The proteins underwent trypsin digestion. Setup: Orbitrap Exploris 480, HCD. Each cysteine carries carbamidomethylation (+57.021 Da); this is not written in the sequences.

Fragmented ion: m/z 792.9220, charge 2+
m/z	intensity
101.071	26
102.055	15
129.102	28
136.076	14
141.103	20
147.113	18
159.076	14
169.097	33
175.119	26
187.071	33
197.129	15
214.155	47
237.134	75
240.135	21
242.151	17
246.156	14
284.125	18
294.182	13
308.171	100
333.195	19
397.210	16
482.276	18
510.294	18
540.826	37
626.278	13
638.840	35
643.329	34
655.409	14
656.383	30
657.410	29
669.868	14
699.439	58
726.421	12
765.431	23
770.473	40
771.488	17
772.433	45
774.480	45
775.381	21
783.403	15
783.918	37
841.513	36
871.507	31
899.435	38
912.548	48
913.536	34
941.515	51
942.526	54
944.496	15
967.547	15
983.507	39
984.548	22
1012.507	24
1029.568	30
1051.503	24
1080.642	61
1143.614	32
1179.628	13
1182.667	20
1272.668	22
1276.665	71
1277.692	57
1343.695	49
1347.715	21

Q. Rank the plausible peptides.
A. QIAENSAVDGGVVVAR
ID confidence: confident
Other possibilities: none close

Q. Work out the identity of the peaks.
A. y10 (942.526), y14 (1343.695), a2 (214.155), y8 (772.433), parent-H2O++ (783.918), y12 (1143.614), y9 (871.507), y11 (1029.568), y7 (657.410), y1 (175.119), a1 (101.071), y13 (1272.668), b2 (242.151), immonium E (102.055), y2 (246.156), b6-NH3 (626.278)

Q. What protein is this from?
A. Chaperonin GroEL (groL, Q1M8J9, Rhizobium johnstonii), residues 454 to 469; the same sequence is also encoded elsewhere (other genes: 1).

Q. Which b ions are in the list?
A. b2.